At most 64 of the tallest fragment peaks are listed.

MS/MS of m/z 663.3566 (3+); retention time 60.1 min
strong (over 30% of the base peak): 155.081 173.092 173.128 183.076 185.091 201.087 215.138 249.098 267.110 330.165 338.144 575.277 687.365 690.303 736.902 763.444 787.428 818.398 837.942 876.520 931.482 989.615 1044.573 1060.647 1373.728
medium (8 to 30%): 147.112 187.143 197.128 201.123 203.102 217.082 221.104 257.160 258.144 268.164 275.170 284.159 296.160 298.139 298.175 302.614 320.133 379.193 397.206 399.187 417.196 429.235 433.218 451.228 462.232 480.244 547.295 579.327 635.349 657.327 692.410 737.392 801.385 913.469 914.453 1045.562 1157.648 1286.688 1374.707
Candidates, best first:
1. EALTTVSEIILKDNGEQK - 99%
PTMs: none
Formula: C85H146N22O32
Theoretical neutral mass: 1987.0474 Da
Error: +0.3 ppm
Bond coverage: 14 of 17
Neutral mass: 1987.048 Da
Order not fixed by the main ion series: E1-A2, N14-E16
Peaks accounted for: 931.482 = y8; 818.398 = y7; 687.365 = y12++; 201.087 = b2; 173.092 = a2; 1044.573 = y9; 837.942 = y15++; 690.303 = y6; 736.902 = y13++; 787.428 = y14++; 1373.728 = y12; 215.138 = int(LT); 173.128 = int(TV-CO); 183.076 = b2-H2O; 185.091 = int(TT-H2O); 330.165 = int(SEI); 575.277 = y5; 1157.648 = y10; 275.170 = y2; 579.327 = y10++; 217.082 = int(SE); 397.206 = b4-H2O; 187.143 = int(LT-CO); 147.112 = y1; 417.196 = int(TVSE); 201.123 = int(TV); 203.102 = int(TT); 258.144 = y2-NH3; 197.128 = int(LT-H2O); 296.160 = b3-H2O; 257.160 = y2-H2O; 429.235 = int(VSEI); 914.453 = y8-NH3; 1286.688 = y11; 913.469 = y8-H2O

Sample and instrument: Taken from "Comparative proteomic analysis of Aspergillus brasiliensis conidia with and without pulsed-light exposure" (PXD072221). Taxon: Aspergillus brasiliensis CBS 101740. Conditions of this sample: strain: CBS 101740; material: conidia; treatment: pulsed light; dose: 1.24 J/cm2. The protease here was trypsin. Acquired on Q Exactive HF.